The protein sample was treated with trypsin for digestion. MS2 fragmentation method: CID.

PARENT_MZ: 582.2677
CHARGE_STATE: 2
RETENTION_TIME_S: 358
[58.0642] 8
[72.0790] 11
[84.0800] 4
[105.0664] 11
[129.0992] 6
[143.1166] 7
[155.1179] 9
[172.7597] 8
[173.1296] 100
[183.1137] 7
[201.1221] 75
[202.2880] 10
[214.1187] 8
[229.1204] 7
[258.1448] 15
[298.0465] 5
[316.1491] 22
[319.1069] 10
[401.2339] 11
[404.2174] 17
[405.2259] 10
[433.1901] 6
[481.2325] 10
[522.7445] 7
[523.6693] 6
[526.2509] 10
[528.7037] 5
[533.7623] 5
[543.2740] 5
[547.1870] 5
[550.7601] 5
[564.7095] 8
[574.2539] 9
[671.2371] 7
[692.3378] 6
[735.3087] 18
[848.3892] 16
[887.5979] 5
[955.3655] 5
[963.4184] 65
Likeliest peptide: TVDLNNCQEK
Conf.: fairly confident
Mods: none; Chemical formula: C46H78N14O19S; Precursor mass error: -6.9 ppm; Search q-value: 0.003
Marked peaks:
72.0790  immonium V
84.0800  immonium K-NH3
173.1296  a2
183.1137  b2-H2O
201.1221  b2
258.1448  y2-H2O
316.1491  b3
404.2174  y3
522.7445  y9-H2O(2+)
526.2509  b5-NH3
543.2740  b5
735.3087  y6
848.3892  y7
963.4184  y8